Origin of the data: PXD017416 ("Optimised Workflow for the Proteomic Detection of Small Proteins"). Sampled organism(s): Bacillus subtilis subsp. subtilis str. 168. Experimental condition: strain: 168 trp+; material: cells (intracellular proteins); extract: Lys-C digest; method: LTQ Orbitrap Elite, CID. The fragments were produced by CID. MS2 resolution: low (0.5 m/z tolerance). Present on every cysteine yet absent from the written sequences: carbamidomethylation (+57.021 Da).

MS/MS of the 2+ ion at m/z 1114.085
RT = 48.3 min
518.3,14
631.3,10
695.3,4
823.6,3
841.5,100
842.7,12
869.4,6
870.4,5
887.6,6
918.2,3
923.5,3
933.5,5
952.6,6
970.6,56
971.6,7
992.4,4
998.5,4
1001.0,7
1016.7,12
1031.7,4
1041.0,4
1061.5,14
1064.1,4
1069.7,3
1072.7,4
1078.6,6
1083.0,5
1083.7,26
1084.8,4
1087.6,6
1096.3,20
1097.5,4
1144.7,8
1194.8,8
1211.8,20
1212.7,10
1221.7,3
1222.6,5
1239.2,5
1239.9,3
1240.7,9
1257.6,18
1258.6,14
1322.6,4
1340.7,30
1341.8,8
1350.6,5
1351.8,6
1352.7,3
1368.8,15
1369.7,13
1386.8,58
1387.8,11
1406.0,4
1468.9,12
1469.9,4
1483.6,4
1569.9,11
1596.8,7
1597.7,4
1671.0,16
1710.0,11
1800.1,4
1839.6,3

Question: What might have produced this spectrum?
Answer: LINSETTQEQLEPIIEEIK
Assignment confidence: secure
Not ruled out: none

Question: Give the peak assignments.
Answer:
- 518.3: y4
- 631.3: y5
- 823.6: y7-18
- 841.5: y7
- 842.7: y7 iso1
- 869.4: b8-18
- 887.6: b8
- 952.6: y8-18
- 970.6: y8
- 971.6: y8 iso1
- 998.5: b9-18
- 1016.7: b9
- 1083.7: y9
- 1084.8: y9 iso1
- 1144.7: b10
- 1194.8: y10-17
- 1211.8: y10
- 1212.7: y10 iso1
- 1239.9: b11-18
- 1240.7: b11-17
- 1257.6: b11
- 1258.6: b11 iso1
- 1340.7: y11
- 1341.8: y11 iso1
- 1368.8: b12-18
- 1386.8: b12
- 1387.8: b12 iso1
- 1468.9: y12
- 1469.9: y12 iso1
- 1483.6: b13
- 1569.9: y13
- 1596.8: b14
- 1597.7: b14 iso1
- 1671.0: y14
- 1710.0: b15
- 1800.1: y15

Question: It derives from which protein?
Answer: Heptaprenyl diphosphate synthase component 2 (hepT, P31114), residues 283 to 301.

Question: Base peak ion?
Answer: The peak at m/z 841.5 is assigned to y7, which represents the last 7 residues (PIIEEIK), charge 1+.